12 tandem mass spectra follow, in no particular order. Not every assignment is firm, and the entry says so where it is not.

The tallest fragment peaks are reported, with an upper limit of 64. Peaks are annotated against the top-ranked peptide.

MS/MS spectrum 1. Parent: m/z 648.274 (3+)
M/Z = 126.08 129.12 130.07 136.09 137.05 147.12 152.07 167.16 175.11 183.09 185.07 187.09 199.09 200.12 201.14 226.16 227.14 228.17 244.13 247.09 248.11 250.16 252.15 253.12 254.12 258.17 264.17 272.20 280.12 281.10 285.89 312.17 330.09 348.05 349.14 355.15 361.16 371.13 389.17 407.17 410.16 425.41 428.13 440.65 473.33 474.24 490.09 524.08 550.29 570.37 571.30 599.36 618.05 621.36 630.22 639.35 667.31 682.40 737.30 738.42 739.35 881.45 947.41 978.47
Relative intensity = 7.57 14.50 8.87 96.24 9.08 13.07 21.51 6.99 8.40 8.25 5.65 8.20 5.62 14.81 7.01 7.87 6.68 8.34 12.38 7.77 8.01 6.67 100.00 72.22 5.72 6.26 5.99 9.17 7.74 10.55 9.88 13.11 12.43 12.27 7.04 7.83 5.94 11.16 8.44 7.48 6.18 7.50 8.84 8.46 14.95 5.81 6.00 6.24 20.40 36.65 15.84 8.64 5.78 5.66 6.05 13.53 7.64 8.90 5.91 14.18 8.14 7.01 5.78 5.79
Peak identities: nothing assigned
Suggested sequence: no reliable match
Precursor neutral mass: 1941.800 Da

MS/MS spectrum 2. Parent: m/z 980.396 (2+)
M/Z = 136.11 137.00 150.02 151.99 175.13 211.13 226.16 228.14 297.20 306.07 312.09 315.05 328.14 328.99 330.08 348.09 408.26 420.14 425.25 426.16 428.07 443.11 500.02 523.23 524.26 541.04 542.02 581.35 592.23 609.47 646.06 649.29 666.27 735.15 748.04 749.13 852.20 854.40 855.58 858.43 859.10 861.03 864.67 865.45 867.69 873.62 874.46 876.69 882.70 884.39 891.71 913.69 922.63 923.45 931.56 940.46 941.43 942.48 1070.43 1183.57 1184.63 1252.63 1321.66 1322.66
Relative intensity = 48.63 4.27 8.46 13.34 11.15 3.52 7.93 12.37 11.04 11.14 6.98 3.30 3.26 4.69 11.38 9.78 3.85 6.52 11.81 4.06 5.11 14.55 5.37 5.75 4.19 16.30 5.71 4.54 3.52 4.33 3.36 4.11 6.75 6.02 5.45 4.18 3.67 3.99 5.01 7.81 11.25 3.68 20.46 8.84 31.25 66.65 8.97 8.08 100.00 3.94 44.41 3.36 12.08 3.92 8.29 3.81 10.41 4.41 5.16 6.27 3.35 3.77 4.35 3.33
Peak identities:
- 175.13: y(1)
- 666.27: y(6)
- 854.40: y(8)
- 941.43: y(9)
- 1070.43: y(10)
- 1183.57: y(11)
- 228.14: b(2)
- 315.05: b(3)
- 443.11: b(4)
- 408.26: y(3)-NH3
- 649.29: y(6)-NH3
- 1252.63: y(12)-H3PO4
- 211.13: b(2)-NH3
- 297.20: b(3)-H2O
- 425.25: y(3) or b(4)-H2O
- 931.56: prec-H3PO4²⁺
- 136.11: immonium Y
- 942.48: y(9) isotope
- 1184.63: y(11) isotope
Suggested sequence: RASQS[+79.9663]S[+79.9663]LESSTGPSYSR, 75%; else RAS[+79.9663]QSS[+79.9663]LESSTGPSYSR, 15%; else RAS[+79.9663]QS[+79.9663]SLESSTGPSYSR, 5%
The fragments leave the site open.
Protein: Regulating synaptic membrane exocytosis protein 2 (Rims2, Q9EQZ7) | Precursor neutral mass: 1958.777 Da

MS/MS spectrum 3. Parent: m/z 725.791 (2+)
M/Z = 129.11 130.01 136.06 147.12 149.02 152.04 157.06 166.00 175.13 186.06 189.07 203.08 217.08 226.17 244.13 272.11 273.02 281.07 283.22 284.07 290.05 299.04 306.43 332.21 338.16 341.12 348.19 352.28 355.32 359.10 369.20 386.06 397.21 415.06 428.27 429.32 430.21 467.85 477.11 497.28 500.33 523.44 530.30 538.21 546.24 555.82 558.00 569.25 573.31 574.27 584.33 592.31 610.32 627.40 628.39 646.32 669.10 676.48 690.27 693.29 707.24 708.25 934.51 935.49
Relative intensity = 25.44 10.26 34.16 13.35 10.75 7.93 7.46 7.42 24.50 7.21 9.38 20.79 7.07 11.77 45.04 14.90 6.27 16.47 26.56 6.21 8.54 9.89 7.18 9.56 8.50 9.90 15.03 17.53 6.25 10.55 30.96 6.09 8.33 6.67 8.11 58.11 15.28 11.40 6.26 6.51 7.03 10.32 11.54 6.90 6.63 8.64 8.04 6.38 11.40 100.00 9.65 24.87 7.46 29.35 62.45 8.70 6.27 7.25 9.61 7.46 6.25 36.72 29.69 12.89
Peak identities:
- 147.12: y(1)
- 332.21: y(3)
- 429.32: y(4)
- 610.32: y(5)
- 203.08: b(2)
- 290.05: b(3)
- 129.11: y(1)-H2O
- 592.31: y(5)-H2O
- 934.51: y(9)-H3PO4
- 467.85: y(9)-H3PO4²⁺
- 186.06: b(2)-NH3
- 272.11: b(3)-H2O
- 175.13: a(2)
- 136.06: immonium Y
- 430.21: y(4) isotope
- 935.49: y(9)-H3PO4 isotope
Suggested sequence: SDSEGSDYT[+79.9663]PGKK, 45%; else SDSEGS[+79.9663]DYTPGKK, 35%; else SDS[+79.9663]EGSDYTPGKK, 15%
The fragments leave the site open.
Protein: Chromodomain-helicase-DNA-binding protein 4 (Chd4, Q6PDQ2) | Precursor neutral mass: 1449.567 Da

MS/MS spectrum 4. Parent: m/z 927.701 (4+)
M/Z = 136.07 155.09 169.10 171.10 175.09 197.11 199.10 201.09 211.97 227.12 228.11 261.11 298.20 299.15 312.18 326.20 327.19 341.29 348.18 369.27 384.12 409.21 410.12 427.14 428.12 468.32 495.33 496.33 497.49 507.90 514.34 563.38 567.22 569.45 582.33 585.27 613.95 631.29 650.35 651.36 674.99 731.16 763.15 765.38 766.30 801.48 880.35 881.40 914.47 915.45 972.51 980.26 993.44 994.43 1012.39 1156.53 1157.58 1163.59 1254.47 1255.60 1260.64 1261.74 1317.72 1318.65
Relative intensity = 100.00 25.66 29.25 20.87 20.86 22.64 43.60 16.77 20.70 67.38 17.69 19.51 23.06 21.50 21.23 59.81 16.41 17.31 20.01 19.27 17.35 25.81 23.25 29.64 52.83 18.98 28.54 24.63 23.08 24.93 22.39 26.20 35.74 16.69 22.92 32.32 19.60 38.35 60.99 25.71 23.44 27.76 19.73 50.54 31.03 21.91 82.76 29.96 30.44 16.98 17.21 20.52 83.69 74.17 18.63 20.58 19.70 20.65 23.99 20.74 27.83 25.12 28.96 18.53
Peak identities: nothing assigned
Suggested sequence: no reliable match
Precursor neutral mass: 3706.775 Da

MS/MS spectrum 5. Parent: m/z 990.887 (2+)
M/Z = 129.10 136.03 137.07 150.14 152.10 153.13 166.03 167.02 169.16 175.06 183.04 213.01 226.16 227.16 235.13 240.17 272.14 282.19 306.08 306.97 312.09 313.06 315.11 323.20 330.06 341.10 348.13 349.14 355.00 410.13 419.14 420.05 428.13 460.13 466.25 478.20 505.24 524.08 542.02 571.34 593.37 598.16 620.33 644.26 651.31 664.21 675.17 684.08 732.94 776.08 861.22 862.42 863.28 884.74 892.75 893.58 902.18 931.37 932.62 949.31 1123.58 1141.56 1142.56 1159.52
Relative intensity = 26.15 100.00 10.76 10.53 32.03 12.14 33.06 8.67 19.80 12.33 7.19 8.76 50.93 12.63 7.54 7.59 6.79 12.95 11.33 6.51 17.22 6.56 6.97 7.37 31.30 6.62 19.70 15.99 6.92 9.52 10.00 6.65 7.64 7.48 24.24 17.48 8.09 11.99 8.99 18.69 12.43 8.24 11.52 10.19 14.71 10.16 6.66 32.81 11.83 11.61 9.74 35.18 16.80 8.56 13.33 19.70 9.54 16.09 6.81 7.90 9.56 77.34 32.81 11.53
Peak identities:
- 175.06: y(1)
- 478.20: y(4)
- 593.37: y(5)
- 664.21: y(6)
- 862.42: y(8)
- 620.33: y(11)²⁺
- 732.94: y(13)²⁺
- 235.13: b(2)
- 460.13: y(4)-H2O
- 931.37: y(9)-H3PO4
- 466.25: y(9)-H3PO4²⁺
- 1141.56: y(11)-H3PO4
- 684.08: y(13)-H3PO4²⁺
- 419.14: b(4)-H3PO4
- 644.26: b(6)-H3PO4
- 863.28: y(8) isotope
Suggested sequence: SM[+15.9949]S[+79.9663]DPKPLS[+79.9663]PTADESSR, 55%; else S[+79.9663]M[+15.9949]SDPKPLS[+79.9663]PTADESSR, 45%
The fragments leave the site open.
Protein: Protein piccolo (Pclo, Q9QYX7) | Precursor neutral mass: 1979.759 Da

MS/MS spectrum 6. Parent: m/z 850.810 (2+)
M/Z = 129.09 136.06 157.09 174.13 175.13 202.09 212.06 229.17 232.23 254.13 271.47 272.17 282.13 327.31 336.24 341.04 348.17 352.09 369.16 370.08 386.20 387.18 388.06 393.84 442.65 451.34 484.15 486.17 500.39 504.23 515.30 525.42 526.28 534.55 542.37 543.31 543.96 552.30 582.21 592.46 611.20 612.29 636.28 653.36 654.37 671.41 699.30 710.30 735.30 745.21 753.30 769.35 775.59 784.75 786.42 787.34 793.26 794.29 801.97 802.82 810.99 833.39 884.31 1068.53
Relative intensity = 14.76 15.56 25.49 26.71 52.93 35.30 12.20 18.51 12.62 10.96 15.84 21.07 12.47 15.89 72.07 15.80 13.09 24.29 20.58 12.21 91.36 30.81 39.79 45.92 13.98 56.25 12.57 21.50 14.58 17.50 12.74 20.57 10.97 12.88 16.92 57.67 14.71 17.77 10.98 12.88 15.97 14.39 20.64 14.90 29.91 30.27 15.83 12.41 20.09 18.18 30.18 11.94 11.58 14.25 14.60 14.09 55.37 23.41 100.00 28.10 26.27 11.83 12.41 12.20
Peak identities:
- 175.13: y(1)
- 386.20: y(3)
- 542.37: y(4)
- 671.41: y(5)
- 786.42: y(6)
- 451.34: y(7)²⁺
- 592.46: y(9)²⁺
- 202.09: b(2)
- 157.09: y(1)-H2O
- 272.17: y(2)-NH3
- 369.16: y(3)-NH3
- 653.36: y(5)-H2O
- 654.37: y(5)-NH3
- 769.35: y(6)-NH3
- 543.31: y(9)-H3PO4²⁺
- 174.13: a(2)
- 801.97: prec-H3PO4²⁺
- 387.18: y(3) isotope
Suggested sequence: NSNSDS[+79.9663]DDDERPNR, 55%; else NS[+79.9663]NSDSDDDERPNR, 30%; else NSNS[+79.9663]DSDDDERPNR, 15%
The fragments leave the site open.
Protein: RNA polymerase-associated protein CTR9 homolog (Ctr9, Q62018) | Precursor neutral mass: 1699.605 Da

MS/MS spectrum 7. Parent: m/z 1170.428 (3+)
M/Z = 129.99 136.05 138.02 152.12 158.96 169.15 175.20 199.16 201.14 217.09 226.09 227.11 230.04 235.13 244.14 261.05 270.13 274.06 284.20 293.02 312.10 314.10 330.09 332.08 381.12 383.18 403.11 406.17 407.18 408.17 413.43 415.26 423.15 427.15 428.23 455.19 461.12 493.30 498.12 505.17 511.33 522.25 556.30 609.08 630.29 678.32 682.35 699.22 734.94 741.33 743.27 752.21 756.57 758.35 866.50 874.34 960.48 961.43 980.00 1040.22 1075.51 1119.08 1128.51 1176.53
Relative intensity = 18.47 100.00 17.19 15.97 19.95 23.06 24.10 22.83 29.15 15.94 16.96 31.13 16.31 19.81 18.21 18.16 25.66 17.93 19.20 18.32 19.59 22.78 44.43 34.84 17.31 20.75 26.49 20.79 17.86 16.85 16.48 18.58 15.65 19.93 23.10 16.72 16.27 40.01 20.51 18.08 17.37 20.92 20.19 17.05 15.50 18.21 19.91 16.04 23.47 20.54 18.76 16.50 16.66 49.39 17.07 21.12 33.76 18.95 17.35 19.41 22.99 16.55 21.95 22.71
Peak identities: nothing assigned
Suggested sequence: none found
Precursor neutral mass: 3508.262 Da

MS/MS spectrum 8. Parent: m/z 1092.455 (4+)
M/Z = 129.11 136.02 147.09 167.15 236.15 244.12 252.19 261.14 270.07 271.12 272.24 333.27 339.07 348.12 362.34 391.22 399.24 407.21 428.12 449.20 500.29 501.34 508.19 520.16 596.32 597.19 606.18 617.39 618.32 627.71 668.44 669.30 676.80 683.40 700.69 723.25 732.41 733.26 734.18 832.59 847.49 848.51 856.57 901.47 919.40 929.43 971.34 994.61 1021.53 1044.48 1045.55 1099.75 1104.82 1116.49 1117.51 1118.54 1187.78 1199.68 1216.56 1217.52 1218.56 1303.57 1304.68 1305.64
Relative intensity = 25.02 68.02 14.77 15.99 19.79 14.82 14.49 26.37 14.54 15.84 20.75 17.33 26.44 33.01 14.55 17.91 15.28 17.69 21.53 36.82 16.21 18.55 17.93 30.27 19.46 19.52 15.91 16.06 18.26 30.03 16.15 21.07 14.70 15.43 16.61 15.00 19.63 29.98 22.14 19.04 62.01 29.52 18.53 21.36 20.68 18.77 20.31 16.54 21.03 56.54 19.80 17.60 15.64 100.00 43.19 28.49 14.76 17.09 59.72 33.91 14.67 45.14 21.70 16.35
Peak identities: nothing assigned
Suggested sequence: unassigned
Precursor neutral mass: 4365.791 Da

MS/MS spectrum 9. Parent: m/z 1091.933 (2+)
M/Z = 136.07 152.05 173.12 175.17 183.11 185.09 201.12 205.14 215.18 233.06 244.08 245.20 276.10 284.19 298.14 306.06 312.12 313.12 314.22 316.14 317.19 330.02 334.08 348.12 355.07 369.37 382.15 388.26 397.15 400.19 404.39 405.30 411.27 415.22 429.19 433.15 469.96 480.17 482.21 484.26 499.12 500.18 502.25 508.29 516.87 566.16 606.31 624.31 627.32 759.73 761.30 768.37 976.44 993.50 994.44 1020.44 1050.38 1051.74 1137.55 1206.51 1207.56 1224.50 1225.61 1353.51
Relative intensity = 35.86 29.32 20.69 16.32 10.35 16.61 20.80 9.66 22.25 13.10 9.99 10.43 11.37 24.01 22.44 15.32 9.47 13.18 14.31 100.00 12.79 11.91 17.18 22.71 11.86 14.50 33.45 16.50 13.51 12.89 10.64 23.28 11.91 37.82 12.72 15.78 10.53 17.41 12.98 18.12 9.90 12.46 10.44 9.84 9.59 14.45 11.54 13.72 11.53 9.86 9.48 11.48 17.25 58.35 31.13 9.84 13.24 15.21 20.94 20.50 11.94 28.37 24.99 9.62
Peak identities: nothing assigned
Suggested sequence: no reliable match
Precursor neutral mass: 2181.851 Da

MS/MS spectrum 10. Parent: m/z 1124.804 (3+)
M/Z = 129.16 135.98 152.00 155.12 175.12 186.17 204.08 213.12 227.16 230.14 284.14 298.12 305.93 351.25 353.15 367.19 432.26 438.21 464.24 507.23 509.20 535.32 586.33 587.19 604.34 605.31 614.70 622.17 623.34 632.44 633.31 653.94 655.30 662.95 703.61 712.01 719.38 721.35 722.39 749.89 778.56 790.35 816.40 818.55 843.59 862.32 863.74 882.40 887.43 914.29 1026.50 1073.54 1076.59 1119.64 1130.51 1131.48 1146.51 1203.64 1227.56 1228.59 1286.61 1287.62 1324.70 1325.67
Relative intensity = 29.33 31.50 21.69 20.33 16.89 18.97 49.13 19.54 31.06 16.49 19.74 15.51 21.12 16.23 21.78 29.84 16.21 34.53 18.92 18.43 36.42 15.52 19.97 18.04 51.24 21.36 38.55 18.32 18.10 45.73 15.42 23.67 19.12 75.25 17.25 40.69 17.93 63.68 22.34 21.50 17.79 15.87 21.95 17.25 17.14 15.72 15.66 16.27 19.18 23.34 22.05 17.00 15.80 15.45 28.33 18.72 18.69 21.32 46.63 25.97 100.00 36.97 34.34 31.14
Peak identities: nothing assigned
Suggested sequence: unknown
Precursor neutral mass: 3371.390 Da

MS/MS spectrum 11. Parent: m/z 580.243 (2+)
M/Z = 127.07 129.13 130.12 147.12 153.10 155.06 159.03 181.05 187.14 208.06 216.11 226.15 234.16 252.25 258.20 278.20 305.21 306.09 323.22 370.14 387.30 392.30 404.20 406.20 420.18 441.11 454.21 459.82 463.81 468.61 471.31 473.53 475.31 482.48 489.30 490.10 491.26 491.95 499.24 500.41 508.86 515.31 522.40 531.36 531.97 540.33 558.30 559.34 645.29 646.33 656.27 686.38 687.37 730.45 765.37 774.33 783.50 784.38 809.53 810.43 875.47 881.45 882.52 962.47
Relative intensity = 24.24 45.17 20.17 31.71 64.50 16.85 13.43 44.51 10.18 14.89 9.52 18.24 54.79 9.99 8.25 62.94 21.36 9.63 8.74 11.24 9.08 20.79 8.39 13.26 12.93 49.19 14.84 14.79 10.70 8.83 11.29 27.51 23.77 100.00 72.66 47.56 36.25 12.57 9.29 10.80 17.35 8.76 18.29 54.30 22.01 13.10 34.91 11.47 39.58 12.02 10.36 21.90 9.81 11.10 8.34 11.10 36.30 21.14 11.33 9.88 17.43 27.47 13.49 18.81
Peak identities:
- 147.12: y(1)
- 234.16: y(2)
- 305.21: y(3)
- 392.30: y(4)
- 489.30: y(5)
- 656.27: y(6)
- 784.38: y(7)
- 881.45: y(8)
- 129.13: y(1)-H2O
- 471.31: y(5)-H2O
- 558.30: y(6)-H3PO4
- 686.38: y(7)-H3PO4
- 783.50: y(8)-H3PO4
- 181.05: b(2)-H3PO4
- 278.20: b(3)-H3PO4
- 406.20: b(4)-H3PO4
- 441.11: y(8)²⁺ or y(9)-H3PO4²⁺
- 531.36: prec-H3PO4²⁺
- 559.34: y(6)-H3PO4 isotope
- 687.37: y(7)-H3PO4 isotope
- 882.52: y(8) isotope
Suggested sequence: T[+79.9663]PPKS[+79.9663]PSASK, 99%
Share of listed intensity explained: 45% | Bonds covered: 8 of 9 | Protein: Microtubule-associated protein tau (Mapt, P10637) | Precursor neutral mass: 1158.471 Da

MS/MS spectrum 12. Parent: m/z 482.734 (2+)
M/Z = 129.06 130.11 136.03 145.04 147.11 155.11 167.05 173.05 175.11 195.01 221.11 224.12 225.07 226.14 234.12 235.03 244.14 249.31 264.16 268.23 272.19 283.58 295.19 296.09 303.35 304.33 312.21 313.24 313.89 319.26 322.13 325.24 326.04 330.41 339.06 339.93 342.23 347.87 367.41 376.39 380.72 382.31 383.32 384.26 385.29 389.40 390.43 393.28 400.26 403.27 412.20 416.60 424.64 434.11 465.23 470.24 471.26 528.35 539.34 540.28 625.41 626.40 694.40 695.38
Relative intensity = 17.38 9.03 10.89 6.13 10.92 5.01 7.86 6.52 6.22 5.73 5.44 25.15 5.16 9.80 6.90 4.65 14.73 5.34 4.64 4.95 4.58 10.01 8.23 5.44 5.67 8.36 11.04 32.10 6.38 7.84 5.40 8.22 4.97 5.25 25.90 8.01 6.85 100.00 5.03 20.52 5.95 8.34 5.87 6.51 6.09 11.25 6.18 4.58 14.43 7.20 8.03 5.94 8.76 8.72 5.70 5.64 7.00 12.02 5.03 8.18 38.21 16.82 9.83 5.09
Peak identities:
- 147.11: y(1)
- 244.14: y(2)
- 400.26: y(3)
- 528.35: y(4)
- 625.41: y(5)
- 313.24: y(5)²⁺
- 173.05: b(2)
- 129.06: y(1)-H2O
- 226.14: y(2)-H2O
- 382.31: y(3)-H2O
- 694.40: y(6)-H3PO4
- 347.87: y(6)-H3PO4²⁺
- 155.11: b(2)-H2O
- 322.13: b(3)-H2O
- 145.04: a(2)
- 312.21: b(6)-H3PO4²⁺ or a(3)
- 626.40: y(5) isotope
- 695.38: y(6)-H3PO4 isotope
Suggested sequence: ATS[+79.9663]PQRPK, 98%
Share of listed intensity explained: 47% | Bonds covered: 6 of 7 | Protein: Myelin-associated oligodendrocyte basic protein (Mobp, Q9D2P8) | Precursor neutral mass: 963.453 Da

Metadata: Sample species: Mus musculus. Instrument of acquisition: Orbitrap Fusion Lumos. Low-resolution MS/MS; allow 0.5 m/z on fragment masses.